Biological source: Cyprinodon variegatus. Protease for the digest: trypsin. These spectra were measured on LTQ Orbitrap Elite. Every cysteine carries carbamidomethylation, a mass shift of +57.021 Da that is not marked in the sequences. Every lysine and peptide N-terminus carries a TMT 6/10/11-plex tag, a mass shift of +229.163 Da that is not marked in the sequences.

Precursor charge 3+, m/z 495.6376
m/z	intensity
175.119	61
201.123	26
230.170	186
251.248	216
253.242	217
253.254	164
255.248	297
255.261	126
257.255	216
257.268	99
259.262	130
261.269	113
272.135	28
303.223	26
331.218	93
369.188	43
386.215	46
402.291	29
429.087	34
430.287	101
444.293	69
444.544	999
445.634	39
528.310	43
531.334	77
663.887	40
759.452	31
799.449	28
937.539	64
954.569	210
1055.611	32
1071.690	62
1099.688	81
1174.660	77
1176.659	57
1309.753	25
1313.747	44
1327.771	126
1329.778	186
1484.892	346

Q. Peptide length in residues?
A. 10 residues in total.

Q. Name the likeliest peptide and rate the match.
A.
* TVTPGGKPNR (99%)

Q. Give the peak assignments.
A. 175.119 y1 | 386.215 y3 | 954.569 y7 | 1055.611 y8 | 528.310 y8 2+ | 331.218 b1 | 430.287 b2 | 531.334 b3 | 1099.688 b7 | 272.135 y2-NH3 | 369.188 y3-NH3 | 937.539 y7-NH3 | 303.223 a1 | 402.291 a2 | 1071.690 a7 | 1484.892 parent | 230.170 whole tag